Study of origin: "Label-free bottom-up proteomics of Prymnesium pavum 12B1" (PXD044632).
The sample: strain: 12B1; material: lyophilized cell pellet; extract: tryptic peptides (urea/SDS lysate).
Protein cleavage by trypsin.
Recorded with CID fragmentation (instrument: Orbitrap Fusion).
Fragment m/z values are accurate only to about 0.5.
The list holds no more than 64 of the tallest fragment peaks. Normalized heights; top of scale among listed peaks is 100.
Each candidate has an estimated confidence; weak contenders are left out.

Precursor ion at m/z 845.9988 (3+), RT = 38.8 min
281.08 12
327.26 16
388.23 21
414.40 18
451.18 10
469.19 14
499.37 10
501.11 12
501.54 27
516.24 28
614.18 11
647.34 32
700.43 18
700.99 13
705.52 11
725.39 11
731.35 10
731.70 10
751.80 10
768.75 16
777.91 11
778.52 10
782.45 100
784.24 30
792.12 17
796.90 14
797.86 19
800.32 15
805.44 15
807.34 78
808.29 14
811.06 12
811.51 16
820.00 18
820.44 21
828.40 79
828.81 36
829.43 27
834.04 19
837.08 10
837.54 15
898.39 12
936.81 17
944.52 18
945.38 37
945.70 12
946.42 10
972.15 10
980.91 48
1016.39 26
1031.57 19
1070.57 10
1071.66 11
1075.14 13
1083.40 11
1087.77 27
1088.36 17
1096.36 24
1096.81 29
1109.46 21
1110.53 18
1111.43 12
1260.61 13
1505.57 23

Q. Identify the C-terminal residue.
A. Arginine [R].

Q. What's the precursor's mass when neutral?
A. Using (m/z − 1.00728) × 3, the mass is 2534.975 Da.

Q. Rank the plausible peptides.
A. GSSLC(+57.02)AANHANC(+57.02)FDSHC(+57.02)C(+57.02)QSPR
Reliability: 99%

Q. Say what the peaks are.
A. 327.26 b4-H2O, 516.24 y8²⁺, 647.34 y5 or b7, 784.24 y12²⁺, 796.90 b15²⁺, 807.34 y6, 808.29 y6 13C, 820.00 y13²⁺, 898.39 b9, 944.52 y7, 945.38 y15²⁺ or b17²⁺, 980.91 y16²⁺, 1016.39 y17²⁺ or b18-H2O²⁺, 1031.57 y8, 1083.40 b11, 1096.81 y18²⁺, 1505.57 b14

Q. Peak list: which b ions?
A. b9, b11, b14 and b15.